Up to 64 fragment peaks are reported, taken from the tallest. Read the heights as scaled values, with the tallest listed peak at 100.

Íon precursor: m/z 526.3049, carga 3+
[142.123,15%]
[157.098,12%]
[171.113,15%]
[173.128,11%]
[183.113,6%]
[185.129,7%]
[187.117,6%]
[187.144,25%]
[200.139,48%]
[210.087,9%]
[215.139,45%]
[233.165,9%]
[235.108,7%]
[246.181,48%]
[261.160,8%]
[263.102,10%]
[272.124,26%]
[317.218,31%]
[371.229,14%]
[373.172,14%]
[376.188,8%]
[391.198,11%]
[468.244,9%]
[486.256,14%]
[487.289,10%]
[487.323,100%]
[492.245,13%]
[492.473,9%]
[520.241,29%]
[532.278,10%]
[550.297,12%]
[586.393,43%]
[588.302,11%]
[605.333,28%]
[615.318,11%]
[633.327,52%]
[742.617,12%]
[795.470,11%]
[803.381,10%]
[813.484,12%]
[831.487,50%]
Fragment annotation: 246.181 (y2), 317.218 (y3), 487.323 (y5), 586.393 (y6), 831.487 (y9), 215.139 (b2), 371.229 (b4), 486.256 (b5), 633.327 (b6), 813.484 (y9-H2O), 468.244 (b5-H2O), 615.318 (b6-H2O), 187.144 (a2), 605.333 (a6), 157.098 (internal-GV), 171.113 (internal-IG), 185.129 (internal-LA), 200.139 (internal-AK), 233.165 (internal-FI-CO), 235.108 (internal-DF-CO), 261.160 (internal-FI), 263.102 (internal-DF), 272.124 (internal-GVD), 373.172 (internal-TGVD), 376.188 (internal-DFI)
Top hit: ITGVDFIGSTVGLAKV
Certainty: 99%
Modifications: none; Elemental formula: C72H121N17O22; Theoretical neutral mass: 1575.8872 Da; Mass error: +3.6 ppm; Intensity explained: 78%; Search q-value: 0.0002; Protein's organism: Mus musculus; Residues the ladder does not order: I1-T2, G3-V4, G8-T10, G12-L13, K15-V16

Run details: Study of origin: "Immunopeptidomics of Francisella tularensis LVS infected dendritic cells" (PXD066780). Prep note: protease digestion skipped. The mass spectrometer used for acquisition was Q Exactive.